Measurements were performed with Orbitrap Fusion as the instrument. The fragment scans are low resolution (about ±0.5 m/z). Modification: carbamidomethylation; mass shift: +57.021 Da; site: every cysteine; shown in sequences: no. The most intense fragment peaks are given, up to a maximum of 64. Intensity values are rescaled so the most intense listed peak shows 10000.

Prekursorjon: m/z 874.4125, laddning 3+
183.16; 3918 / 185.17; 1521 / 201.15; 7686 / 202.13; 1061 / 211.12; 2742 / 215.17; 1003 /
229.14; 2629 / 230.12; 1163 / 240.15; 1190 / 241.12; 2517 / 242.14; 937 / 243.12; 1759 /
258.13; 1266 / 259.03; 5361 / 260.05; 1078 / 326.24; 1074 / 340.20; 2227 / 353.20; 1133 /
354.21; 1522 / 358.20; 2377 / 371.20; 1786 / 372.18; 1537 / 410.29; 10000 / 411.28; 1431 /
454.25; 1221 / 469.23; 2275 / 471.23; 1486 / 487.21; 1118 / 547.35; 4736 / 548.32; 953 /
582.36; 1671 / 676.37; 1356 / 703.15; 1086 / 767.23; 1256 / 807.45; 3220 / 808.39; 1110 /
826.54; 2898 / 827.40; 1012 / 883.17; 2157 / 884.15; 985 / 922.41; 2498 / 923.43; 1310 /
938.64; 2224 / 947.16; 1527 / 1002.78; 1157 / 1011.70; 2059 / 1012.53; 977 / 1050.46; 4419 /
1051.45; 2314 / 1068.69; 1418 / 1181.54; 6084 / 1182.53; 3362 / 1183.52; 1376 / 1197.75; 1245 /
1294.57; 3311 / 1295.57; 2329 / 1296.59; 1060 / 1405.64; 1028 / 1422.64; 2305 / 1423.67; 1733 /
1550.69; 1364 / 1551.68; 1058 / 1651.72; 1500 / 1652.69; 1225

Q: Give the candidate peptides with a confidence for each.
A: EVEELEQLTQQLMQDMEHPQR[Label:13C(6)15N(4)], very strong

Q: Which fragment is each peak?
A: 185.17 = y1, 201.15 = a2, 211.12 = b2-H2O, 229.14 = b2, 340.20 = b3-H2O, 358.20 = b3, 410.29 = y3, 411.28 = y3 13C, 469.23 = b4-H2O, 487.21 = b4, 547.35 = y4, 548.32 = y4 13C, 676.37 = y5, 807.45 = y6, 808.39 = y6 13C, 826.54 = y13(2+), 883.17 = y14(2+), 922.41 = y7, 923.43 = y7 13C, 947.16 = y15(2+), 1011.70 = y16(2+), 1050.46 = y8, 1051.45 = y8 13C, 1181.54 = y9, 1182.53 = y9 13C, 1294.57 = y10, 1295.57 = y10 13C, 1405.64 = y11-NH3, 1422.64 = y11, 1423.67 = y11 13C, 1550.69 = y12, 1551.68 = y12 13C, 1651.72 = y13, 1652.69 = y13 13C

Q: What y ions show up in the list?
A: y1, y3, y4, y5, y6, y7, y8, y9, y10, y11, y12, y13, y14, y15 and y16.

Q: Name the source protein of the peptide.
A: Zyxin (ZYX, Q15942), residues 355 to 375.

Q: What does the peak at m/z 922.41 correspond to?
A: The peak at m/z 922.41 is y7: the last 7 residues (DMEHPQR), charge 1+.